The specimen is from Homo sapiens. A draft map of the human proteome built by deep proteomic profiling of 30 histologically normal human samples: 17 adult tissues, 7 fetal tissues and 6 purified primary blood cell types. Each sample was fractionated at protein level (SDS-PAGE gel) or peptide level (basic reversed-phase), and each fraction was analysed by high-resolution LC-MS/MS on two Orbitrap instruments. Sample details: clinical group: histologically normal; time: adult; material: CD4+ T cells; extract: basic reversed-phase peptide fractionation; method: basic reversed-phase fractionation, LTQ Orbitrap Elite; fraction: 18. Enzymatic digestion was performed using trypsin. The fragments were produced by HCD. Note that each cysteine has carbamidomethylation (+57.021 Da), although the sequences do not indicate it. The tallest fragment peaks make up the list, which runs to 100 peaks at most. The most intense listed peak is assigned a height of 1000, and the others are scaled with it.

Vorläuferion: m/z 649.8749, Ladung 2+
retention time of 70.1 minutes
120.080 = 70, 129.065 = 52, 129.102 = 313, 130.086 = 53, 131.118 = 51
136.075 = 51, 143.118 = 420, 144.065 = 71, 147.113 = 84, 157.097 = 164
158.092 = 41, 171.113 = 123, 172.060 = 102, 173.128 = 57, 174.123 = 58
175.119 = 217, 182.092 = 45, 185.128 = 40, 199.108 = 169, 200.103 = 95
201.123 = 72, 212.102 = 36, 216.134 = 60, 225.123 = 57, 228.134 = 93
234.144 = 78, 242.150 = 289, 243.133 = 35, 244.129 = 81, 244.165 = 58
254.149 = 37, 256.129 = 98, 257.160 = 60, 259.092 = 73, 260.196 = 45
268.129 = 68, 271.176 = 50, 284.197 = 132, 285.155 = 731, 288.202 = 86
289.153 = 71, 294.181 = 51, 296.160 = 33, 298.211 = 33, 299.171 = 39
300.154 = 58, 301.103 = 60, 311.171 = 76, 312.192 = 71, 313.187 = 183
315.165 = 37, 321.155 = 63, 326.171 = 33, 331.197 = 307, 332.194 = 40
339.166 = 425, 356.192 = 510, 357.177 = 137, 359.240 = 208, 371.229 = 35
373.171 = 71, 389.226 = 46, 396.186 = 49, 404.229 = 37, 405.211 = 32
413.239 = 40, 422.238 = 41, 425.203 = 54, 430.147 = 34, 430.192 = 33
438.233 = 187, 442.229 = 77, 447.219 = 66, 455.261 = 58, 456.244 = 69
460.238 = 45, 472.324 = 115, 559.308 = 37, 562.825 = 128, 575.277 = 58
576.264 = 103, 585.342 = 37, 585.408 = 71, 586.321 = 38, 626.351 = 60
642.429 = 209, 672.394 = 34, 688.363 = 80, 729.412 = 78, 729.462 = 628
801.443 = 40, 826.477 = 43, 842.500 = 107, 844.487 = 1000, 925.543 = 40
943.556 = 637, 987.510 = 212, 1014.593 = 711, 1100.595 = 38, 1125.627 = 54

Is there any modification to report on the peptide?
Yes, namely carbamylation on the N-terminus.

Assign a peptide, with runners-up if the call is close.
[+43.0058]-LQAVDSGLIALR [confident, 99%]

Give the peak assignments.
844.487: y8 | 285.155: b2 | 1014.593: y10 | 943.556: y9 | 729.462: y7 | 356.192: b3 | 339.166: b3-NH3 | 143.118: int. AV-CO | 129.102: a1 | 175.119: y1 | 642.429: y6 | 359.240: y3 | 438.233: b4-NH3 | 157.097: b1 | 284.197: int. GLI | 562.825: y11-H2O++ | 171.113: int. AV | 472.324: y4 | 200.103: int. QA | 288.202: y2 | 373.171: int. AVDS | 585.408: y5 | 268.129: b2-NH3 | 257.160: a2 | 455.261: b4 | 1125.627: y11-NH3 | 271.176: y2-NH3 | 826.477: y8-H2O | 158.092: y1-NH3 | 185.128: int. IA | 925.543: y9-H2O | 299.171: int. QAV | 371.229: int. SGLI | 298.211: int. LIA